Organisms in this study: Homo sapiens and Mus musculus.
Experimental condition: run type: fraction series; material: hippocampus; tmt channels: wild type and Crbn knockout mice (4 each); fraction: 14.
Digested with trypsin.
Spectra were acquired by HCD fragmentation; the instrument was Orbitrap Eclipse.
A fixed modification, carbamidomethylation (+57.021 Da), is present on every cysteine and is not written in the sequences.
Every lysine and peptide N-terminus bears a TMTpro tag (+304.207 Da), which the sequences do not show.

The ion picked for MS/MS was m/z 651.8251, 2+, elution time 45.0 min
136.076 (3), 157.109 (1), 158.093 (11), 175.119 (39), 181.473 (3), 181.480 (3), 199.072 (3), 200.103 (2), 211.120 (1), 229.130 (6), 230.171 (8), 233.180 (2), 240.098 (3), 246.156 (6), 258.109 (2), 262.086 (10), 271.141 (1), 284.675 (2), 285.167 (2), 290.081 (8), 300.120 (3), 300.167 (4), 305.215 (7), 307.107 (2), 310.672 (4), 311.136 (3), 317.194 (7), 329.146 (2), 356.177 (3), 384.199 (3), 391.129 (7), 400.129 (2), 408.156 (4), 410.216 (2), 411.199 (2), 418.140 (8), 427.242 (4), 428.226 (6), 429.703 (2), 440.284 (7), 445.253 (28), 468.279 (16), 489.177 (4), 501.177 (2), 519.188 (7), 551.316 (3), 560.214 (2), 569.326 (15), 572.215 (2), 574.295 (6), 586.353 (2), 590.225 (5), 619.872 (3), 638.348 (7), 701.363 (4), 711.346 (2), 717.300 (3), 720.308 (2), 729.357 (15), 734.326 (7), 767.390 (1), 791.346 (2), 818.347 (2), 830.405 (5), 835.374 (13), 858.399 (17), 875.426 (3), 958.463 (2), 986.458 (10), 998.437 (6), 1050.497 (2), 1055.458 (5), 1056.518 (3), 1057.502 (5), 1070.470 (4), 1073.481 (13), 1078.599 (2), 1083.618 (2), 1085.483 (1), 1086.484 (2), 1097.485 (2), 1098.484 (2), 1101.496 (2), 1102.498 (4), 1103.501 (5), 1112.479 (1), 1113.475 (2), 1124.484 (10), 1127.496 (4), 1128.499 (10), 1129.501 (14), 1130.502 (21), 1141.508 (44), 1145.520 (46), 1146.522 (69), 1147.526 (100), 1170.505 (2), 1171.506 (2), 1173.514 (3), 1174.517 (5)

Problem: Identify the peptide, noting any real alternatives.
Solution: YTCEQAAR 99%

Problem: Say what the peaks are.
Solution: y1 175.119, y2 246.156, y3 317.194, y4 445.253, y5 574.295, y6 734.326, y7 835.374, b1 468.279, b2 569.326, b3 729.357, b4 858.399, b5 986.458, b6 1057.502, y1-H2O 157.109, y1-NH3 158.093, y2-NH3 229.130, y3-NH3 300.167, y4-H2O 427.242, y4-NH3 428.226, y6-NH3 717.300, y7-NH3 818.347, b2-H2O 551.316, b3-H2O 711.346, a1 440.284, a3 701.363, a4 830.405, a5 958.463, int. QAA 271.141, int. EQA-H2O 311.136, int. EQA 329.146, int. TCE 391.129, int. CEQ-H2O 400.129, int. CEQ 418.140, int. CEQA 489.177, int. TCEQ 519.188, imm(Y) 136.076, whole tag 305.215

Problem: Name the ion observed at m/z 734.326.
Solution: The identity of the m/z 734.326 peak is y6: the last 6 residues (CEQAAR), charge 1+.

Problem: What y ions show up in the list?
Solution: y1, y2, y3, y4, y5, y6 and y7.

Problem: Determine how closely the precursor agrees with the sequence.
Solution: Since the calculated m/z is 651.8252, the error works out to -0.2 ppm.

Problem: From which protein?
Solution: Calcium/calmodulin-dependent protein kinase type 1D (CAMK1D, Q8IU85, Homo sapiens), residues 268 to 275 (not unique: other genes encoding it, 1).